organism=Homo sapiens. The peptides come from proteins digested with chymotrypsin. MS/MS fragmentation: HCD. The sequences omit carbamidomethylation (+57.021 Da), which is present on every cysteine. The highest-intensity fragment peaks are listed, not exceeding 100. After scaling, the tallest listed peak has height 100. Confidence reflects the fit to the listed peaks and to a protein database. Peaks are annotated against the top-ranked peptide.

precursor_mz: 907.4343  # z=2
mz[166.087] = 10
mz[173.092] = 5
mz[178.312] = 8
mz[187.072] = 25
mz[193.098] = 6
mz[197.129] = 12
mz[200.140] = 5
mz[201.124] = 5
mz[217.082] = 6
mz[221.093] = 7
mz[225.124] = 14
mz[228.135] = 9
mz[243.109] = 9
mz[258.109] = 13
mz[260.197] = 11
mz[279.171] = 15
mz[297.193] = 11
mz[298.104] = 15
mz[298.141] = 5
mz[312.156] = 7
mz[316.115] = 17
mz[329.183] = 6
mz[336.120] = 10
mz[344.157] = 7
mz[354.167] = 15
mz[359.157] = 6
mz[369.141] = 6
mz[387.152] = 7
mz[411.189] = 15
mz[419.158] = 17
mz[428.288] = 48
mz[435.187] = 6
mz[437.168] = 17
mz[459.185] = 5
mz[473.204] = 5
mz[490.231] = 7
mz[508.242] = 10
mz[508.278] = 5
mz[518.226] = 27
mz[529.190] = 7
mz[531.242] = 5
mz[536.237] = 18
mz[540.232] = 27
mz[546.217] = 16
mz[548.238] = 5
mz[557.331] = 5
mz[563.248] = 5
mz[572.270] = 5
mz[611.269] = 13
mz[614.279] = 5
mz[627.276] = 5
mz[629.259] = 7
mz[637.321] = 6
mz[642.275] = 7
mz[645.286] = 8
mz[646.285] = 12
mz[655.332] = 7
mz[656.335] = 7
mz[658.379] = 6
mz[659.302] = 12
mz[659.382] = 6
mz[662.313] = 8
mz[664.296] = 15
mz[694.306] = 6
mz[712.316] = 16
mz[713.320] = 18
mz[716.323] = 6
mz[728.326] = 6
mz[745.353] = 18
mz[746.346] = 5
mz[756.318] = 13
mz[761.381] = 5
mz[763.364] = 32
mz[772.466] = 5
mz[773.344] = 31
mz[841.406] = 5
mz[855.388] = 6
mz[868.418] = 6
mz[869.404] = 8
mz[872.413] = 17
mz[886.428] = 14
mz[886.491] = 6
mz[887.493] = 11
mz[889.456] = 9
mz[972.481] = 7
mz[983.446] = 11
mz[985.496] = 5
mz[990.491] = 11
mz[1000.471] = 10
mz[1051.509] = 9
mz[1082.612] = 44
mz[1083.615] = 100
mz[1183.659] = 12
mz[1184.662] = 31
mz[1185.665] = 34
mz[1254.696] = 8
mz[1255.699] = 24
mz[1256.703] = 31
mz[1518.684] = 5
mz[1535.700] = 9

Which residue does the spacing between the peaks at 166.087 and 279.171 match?
The distance between the peaks is 113.084, which fits the residue mass of leucine or isoleucine (L/I), 113.084.

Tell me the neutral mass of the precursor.
(m/z − 1.00728) × 2 = 1812.854 Da.

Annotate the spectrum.
166.09 -> y1; 279.17 -> y2; 1051.51 -> y10; 221.09 -> b2; 336.12 -> b3; 437.17 -> b4; 536.24 -> b5; 664.30 -> b6; 763.36 -> b7; 990.49 -> b10; 1535.70 -> b15; 419.16 -> b4-18; 518.23 -> b5-18; 646.29 -> b6-18; 745.35 -> b7-18; 972.48 -> b10-18; 1518.68 -> b15-17; 193.10 -> a2; 508.24 -> a5; 228.14 -> int. GGI; 329.18 -> int. TVQ; 344.16 -> int. TNQ; 459.19 -> int. DTNQ

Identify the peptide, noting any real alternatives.
GYDTVQVGGISDTNQIF [0.99]

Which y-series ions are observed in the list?
y1, y2 and y10.

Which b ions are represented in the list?
b2, b3, b4, b5, b6, b7, b10 and b15.

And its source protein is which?
Pepsin A-4 (PGA4, P0DJD7), residues 147 to 163 (shared; other genes: 3).